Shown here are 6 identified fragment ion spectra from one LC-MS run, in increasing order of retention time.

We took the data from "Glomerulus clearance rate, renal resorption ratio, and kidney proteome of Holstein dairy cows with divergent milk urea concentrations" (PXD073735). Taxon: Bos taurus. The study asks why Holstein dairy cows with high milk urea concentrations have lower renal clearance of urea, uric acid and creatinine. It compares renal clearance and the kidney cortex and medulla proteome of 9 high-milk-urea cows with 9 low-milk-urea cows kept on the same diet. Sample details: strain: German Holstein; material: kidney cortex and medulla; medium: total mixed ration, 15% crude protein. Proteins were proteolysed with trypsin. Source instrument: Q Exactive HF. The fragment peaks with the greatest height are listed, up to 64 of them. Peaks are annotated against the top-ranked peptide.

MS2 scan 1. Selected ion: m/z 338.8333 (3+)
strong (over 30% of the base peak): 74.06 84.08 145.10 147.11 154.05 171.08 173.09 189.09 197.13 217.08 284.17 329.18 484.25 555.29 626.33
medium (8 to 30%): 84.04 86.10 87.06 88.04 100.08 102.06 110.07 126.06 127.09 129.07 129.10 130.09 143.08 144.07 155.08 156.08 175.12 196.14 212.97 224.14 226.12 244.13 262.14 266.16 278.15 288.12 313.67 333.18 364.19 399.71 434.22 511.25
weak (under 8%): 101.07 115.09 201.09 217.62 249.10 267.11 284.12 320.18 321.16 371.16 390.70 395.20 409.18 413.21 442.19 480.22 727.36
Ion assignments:
147.11 → y1 +K
74.06 → y1(2+)
284.17 → y2 +H
413.21 → y3 +E
484.25 → y4 +A
555.29 → y5 +A
278.15 → y5(2+)
626.33 → y6 +A
313.67 → y6(2+)
727.36 → y7 +T
364.19 → y7(2+)
399.71 → y8(2+) +A
217.08 → b2 +SE
288.12 → b3 +A
129.10 → y1-H2O
130.09 → y1-NH3
266.16 → y2-H2O
395.20 → y3-H2O
390.70 → y8-H2O(2+)
371.16 → b4-H2O
442.19 → b5-H2O
189.09 → a2
115.09 → int AA-CO
143.08 → int AA
145.10 → int AT-CO
155.08 → int AT-H2O
173.09 → int AT
201.09 → int EA
226.12 → int ATA-H2O
244.13 → int ATA
249.10 → int EH-H2O
267.11 → int EH
409.18 → int AAEH
84.04 → immonium E-H2O
84.08 → immonium K-NH3
102.06 → immonium E
110.07 → immonium H
Proposed peptide: SEATAAAEHK, 0.99
PTMs: none
Calculated monoisotopic mass: 1013.4778 Da

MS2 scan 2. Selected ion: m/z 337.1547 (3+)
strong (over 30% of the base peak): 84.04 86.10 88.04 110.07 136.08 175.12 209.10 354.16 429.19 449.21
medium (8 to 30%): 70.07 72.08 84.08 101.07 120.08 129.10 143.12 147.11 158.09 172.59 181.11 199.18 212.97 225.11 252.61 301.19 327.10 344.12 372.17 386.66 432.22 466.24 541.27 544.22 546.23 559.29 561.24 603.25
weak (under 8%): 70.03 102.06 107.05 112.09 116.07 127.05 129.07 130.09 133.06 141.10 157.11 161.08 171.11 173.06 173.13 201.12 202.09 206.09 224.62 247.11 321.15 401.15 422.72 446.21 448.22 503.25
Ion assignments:
175.12 → y1 +R
466.24 → y3 +QY
209.10 → b2 +HA
372.17 → b3 +Y
429.19 → b4 +G
544.22 → b5 +D
157.11 → y1-H2O
158.09 → y1-NH3
321.15 → y2-NH3
161.08 → y2-NH3(2+)
449.21 → y3-NH3
225.11 → y3-NH3(2+)
354.16 → b3-H2O
206.09 → b4-H2O(2+)
181.11 → a2
173.06 → int GD
84.04 → immonium Q-NH3
88.04 → immonium D
101.07 → immonium Q
110.07 → immonium H
112.09 → immonium R-NH3
136.08 → immonium Y
Proposed peptide: HAYGDQYR, 0.98
PTMs: none
Calculated monoisotopic mass: 1008.4413 Da

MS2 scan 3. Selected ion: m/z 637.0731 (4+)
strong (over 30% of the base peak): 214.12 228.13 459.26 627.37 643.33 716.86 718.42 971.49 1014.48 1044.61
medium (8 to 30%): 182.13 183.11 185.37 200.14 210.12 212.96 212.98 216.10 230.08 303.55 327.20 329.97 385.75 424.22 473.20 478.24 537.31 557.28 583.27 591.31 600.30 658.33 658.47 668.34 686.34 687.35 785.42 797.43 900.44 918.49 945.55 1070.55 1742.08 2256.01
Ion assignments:
797.43 → y7
971.49 → y8 +C[Propionamide]
1070.55 → y9 +V
643.33 → y11(2+) +SQ
716.86 → y12(2+) +F
478.24 → y12(3+)
686.34 → b7
785.42 → b8 +V
900.44 → b9 +D
1014.48 → b10 +N
557.28 → b11(2+) +V
591.31 → y10-NH3(2+)
668.34 → b7-H2O
Proposed peptide: KVNAEGSVDNVFSQVC[Propionamide]THLDALK, 0.90
PTMs: propionamide on C16
Calculated monoisotopic mass: 2544.2642 Da
Looks chimeric with: QVVNIPSFIVR, charge 2, m/z 636.38; its peaks: b2 228.13, b3 327.20, y6 718.42, y8 945.55, y9 1044.61

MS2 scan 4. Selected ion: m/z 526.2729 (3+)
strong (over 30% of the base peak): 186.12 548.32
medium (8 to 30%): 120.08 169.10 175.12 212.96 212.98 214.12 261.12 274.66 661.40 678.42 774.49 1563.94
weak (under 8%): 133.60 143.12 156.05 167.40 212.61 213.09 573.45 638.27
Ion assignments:
175.12 → y1 +R
548.32 → y4 +PYL
274.66 → y4(2+)
661.40 → y5 +L
774.49 → y6 +L
214.12 → b2 +NV
638.27 → b6-H2O
186.12 → a2
261.12 → int M[Oxidation]L
Proposed peptide: NVDPETM[Oxidation]LLPYLR, 0.90
PTMs: oxidation on M7
Calculated monoisotopic mass: 1575.7967 Da

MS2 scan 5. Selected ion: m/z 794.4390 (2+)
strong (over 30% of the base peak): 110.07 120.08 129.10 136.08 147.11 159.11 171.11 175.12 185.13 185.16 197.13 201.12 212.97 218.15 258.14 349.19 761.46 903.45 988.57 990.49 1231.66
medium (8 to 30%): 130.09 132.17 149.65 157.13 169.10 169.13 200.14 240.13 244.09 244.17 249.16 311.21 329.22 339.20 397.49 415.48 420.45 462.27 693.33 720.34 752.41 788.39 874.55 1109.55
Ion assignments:
147.11 → y1 +K
218.15 → y2 +A
349.19 → y3 +M
462.27 → y4 +L
761.46 → y7 +SVL
988.57 → y9 +NL
1231.66 → y11 +NE
171.11 → b2 +LG
258.14 → b3 +S
129.10 → y1-H2O
130.09 → y1-NH3
200.14 → y2-H2O
201.12 → y2-NH3
240.13 → b3-H2O
339.20 → b4-H2O
Proposed peptide: LGSVNENLSVLLMAK, 0.99
PTMs: none
Calculated monoisotopic mass: 1586.8702 Da

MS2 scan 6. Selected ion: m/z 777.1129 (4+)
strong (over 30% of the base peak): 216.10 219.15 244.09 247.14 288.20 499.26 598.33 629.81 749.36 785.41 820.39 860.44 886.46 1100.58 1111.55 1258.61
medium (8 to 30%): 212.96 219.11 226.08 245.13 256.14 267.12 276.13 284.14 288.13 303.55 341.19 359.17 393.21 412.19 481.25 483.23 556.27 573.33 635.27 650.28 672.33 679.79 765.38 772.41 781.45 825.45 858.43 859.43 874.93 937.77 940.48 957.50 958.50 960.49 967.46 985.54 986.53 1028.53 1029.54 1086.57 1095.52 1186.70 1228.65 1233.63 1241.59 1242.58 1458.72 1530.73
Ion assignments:
341.19 → y3 +HGK
499.26 → y5 +GT
598.33 → y6 +V
825.45 → y8 +NI
940.48 → y9 +D
1111.55 → y11 +GN
556.27 → y11(2+)
1258.61 → y12 +F
629.81 → y12(2+)
1458.72 → y14 +SI
765.38 → y15(2+) +A
247.14 → b2 +FV
650.28 → b7
481.25 → y5-H2O
1241.59 → y12-NH3
219.15 → a2
216.10 → int GTG
Proposed peptide: FVSDGSGTGM[Oxidation]GFQAAFASIFGNDNIVGTHGK, 0.90
PTMs: oxidation on M10
Calculated monoisotopic mass: 3104.4298 Da